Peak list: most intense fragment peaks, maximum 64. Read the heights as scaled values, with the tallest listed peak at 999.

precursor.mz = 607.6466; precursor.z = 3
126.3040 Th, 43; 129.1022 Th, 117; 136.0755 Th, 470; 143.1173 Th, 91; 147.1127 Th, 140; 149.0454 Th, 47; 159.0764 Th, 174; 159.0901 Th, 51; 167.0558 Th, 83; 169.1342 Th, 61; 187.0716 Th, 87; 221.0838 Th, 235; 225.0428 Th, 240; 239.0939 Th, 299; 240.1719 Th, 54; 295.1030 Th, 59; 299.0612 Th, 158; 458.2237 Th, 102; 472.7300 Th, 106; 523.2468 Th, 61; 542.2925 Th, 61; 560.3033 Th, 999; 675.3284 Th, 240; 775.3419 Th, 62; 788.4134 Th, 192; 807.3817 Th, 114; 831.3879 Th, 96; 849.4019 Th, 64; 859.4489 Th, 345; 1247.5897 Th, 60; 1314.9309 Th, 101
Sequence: DATGIIDYLAIDPTQSK (confidence 0.99)
Calculated mass: 1819.9204 Da
Matched intensity: 62%
Backbone bonds with an ion: 8 of 16
Neutral mass: 1819.918 Da
Residues the ladder does not order: D1-A2, T3-I5, I6-Y8, P13-S16
Peaks accounted for: 147.11 -> y1+, 560.30 -> y5+, 675.33 -> y6+, 788.41 -> y7+, 859.45 -> y8+, 187.07 -> b2+, 458.22 -> b5+, 849.40 -> b8+, 129.10 -> y1-H2O+, 542.29 -> y5-H2O+, 831.39 -> b8-H2O+, 159.08 -> a2+, 136.08 -> imm Y

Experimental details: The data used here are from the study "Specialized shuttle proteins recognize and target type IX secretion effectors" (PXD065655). Sample species: Flavobacterium johnsoniae. The sample: strain: CJ1827 (streptomycin-resistant derivative of ATCC 17061); material: cell lysate; medium: Casitone Yeast Extract (CYE); extract: anti-GFP co-immunoprecipitation after DSSO cross-linking. Proteins were digested with trypsin. The instrument in this experiment was Q Exactive Plus. Fragments with a clear isotope pattern were recalculated as singly charged ions.